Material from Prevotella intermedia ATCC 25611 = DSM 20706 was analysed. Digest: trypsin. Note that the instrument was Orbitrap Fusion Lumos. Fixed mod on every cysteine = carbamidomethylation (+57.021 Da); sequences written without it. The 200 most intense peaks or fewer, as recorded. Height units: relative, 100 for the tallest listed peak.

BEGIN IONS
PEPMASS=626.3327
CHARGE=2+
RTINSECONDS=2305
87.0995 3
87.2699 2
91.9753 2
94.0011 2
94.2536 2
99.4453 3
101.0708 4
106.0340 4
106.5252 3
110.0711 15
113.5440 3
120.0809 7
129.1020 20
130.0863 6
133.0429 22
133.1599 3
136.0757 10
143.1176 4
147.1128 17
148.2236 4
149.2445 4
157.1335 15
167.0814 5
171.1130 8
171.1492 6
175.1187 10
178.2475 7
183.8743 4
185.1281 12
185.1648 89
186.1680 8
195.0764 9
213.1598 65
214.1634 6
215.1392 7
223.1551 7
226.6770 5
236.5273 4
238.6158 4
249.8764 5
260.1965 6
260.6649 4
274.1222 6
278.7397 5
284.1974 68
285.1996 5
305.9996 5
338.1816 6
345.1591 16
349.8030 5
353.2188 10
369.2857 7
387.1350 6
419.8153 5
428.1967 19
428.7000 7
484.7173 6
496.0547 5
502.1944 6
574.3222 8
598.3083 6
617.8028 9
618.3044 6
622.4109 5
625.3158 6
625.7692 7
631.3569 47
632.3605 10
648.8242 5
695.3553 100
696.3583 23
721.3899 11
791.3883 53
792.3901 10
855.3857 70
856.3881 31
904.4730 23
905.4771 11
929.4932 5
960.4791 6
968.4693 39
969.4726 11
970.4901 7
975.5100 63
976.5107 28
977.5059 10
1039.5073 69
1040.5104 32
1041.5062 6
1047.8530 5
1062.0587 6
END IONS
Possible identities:
1. VIALCPIM[Oxidation]YR | secure
Mods: oxidation on M8
Precursor error: -0.6 ppm
Intensity explained: 75%
Precursor neutral mass: 1250.651 Da
Peak annotations: y5 695.3553 | a2 185.1648 | y6 855.3857 | y8 1039.5073 | b3 284.1974 | b2 213.1598 | y8-64 975.5100 | y6-64 791.3883 | y5-64 631.3569 | y7 968.4693 | y8+i 1040.5104 | y6+i 856.3881 | y8-64+i 976.5107 | y5+i 696.3583 | y7-64 904.4730 | immonium C(cam) 133.0429 | y6^2 428.1967 | ALC internal 345.1591 | IA-28 internal 157.1335 | IA internal 185.1281 | y7-64+i 905.4771 | y7+i 969.4726 | immonium Y 136.0757 | y5-64+i 632.3605 | y1 175.1187 | y8-64+2i 977.5059 | y6-64+i 792.3901 | a2+i 186.1680 | y6^2+i 428.7000 | LC internal 274.1222 | y8+2i 1041.5062 | b2+i 214.1634 | y4 598.3083 | y2 338.1816 | b3+i 285.1996